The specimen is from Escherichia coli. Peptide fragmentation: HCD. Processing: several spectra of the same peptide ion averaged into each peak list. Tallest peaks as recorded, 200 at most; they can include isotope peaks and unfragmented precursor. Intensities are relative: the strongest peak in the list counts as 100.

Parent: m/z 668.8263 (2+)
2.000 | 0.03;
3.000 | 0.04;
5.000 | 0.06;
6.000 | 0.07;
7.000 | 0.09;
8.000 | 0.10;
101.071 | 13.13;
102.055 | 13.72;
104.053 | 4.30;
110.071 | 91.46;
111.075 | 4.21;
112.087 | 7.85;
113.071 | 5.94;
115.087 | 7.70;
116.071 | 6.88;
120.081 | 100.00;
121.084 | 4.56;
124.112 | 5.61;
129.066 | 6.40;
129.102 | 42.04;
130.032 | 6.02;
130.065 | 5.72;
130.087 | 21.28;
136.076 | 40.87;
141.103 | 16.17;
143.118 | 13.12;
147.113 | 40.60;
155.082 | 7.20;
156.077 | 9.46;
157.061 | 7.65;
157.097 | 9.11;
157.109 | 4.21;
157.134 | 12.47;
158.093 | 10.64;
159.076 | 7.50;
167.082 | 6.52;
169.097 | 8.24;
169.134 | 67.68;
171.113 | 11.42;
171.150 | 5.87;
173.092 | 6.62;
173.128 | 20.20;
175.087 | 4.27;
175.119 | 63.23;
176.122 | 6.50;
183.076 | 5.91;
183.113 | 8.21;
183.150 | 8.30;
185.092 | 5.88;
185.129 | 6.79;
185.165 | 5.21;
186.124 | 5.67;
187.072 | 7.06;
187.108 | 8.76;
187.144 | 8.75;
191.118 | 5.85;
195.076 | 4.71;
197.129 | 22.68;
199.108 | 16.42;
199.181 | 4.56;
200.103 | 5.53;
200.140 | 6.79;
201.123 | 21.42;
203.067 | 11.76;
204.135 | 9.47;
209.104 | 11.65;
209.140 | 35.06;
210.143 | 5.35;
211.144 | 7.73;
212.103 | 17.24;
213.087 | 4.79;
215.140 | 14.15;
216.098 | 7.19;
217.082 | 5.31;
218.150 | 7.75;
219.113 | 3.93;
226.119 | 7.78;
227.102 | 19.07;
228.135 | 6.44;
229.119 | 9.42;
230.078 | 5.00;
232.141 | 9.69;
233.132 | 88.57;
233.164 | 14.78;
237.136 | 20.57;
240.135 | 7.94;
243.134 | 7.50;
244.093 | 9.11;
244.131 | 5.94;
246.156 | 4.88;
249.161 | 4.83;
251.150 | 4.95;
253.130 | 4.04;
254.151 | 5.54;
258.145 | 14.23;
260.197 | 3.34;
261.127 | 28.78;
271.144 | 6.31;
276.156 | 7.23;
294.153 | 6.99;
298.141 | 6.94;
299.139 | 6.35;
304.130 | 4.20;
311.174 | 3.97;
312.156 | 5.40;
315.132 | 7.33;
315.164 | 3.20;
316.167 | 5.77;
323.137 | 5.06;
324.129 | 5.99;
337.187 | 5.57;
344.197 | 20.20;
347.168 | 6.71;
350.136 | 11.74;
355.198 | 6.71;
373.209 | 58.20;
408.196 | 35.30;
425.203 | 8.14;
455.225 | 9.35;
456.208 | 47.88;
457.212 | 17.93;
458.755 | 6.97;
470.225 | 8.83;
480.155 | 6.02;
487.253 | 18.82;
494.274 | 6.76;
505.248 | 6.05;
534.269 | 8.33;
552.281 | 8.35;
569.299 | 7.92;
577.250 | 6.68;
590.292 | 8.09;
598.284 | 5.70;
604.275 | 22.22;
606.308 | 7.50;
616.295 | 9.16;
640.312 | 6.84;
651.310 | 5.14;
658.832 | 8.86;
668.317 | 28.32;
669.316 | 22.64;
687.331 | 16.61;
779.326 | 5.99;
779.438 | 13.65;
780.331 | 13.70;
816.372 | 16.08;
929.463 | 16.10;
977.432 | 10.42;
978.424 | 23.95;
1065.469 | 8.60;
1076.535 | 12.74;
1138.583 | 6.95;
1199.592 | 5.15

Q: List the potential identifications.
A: M[+15.9949]LFLEAENPEK
Estimated confidence: 99%

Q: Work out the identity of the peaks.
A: y1 147.113, y2 276.156, y3 373.209, y4 487.253, y5 616.295, y6 687.331, y7 816.372, y8 929.463, y9 1076.535, b2 261.127, b3 408.196, y1-18 129.102, y1-17 130.087, y2-18 258.145, y3-18 355.198, y4-17 470.225, y5-18 598.284, b2-64 197.129, b3-64 344.197, a2 233.132, internal AEN 315.132, Imm-E 102.055, Imm-M 104.053, Imm-F 120.081, Imm-F M+1 121.084

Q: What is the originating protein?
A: ATP-dependent Clp protease proteolytic subunit (clpP, P0A6G7), residues 61 to 71.

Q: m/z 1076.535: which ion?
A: Ion: y9. m/z: 1076.535. Corresponds to the last 9 residues (FLEAENPEK), charge 1+.

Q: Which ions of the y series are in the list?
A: y1, y2, y3, y4, y5, y6, y7, y8 and y9.

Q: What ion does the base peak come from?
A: The m/z 120.081 peak is Imm-F, meaning the immonium ion of phenylalanine.